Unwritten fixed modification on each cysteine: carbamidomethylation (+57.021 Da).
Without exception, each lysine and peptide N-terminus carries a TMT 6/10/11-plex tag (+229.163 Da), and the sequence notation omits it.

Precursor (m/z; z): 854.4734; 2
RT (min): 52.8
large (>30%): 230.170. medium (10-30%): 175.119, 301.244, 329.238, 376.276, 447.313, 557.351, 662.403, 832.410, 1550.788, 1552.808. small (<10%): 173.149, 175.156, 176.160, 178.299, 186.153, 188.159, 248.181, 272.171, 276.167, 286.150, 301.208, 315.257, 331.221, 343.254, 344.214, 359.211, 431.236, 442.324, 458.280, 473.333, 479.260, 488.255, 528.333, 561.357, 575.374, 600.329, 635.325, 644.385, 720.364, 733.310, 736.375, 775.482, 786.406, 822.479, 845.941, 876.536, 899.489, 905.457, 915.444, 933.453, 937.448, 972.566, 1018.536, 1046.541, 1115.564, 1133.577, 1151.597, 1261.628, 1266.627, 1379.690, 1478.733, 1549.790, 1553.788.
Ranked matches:
1. VLDCDTISQAK: 99%
Chemical formula: C67[13C]8H128N16[15N]2O24S
Error: +2.6 ppm
Bond coverage: 9 of 10
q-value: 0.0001
Measured neutral mass: 1706.932 Da
Order not fixed by the main ion series: C4-D5
Matched peaks:
| m/z | ion |
|---|---|
| 230.170 | whole tag |
| 301.244 | a1 |
| 329.238 | b1 |
| 376.276 | y1 |
| 442.324 | b2 |
| 447.313 | y2 |
| 557.351 | b3 |
| 575.374 | y3 |
| 644.385 | y4-H2O |
| 662.403 | y4 |
| 775.482 | y5 |
| 832.410 | b5 |
| 876.536 | y6 |
| 905.457 | a6 |
| 915.444 | b6-H2O |
| 933.453 | b6 |
| 1046.541 | b7 |
| 1115.564 | b8-H2O |
| 1133.577 | b8 |
| 1151.597 | y8 |
| 1261.628 | b9 |
| 1266.627 | y9 |
| 1379.690 | y10 |
Looks chimeric with: NQQWLVYDQQR [z=2] - y1 175.119, y3 431.236, b3 600.329, b4 786.406, b5 899.489

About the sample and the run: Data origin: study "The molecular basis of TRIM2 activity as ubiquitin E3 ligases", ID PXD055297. Species listed for the study: Homo sapiens and Mus musculus. Sample details: method: TMT isobaric labelling, high pH reversed-phase fractionation, nanoLC-MS/MS DDA; fraction: fraction 11. Enzymatic digestion was performed using trypsin. Precursors were fragmented using HCD.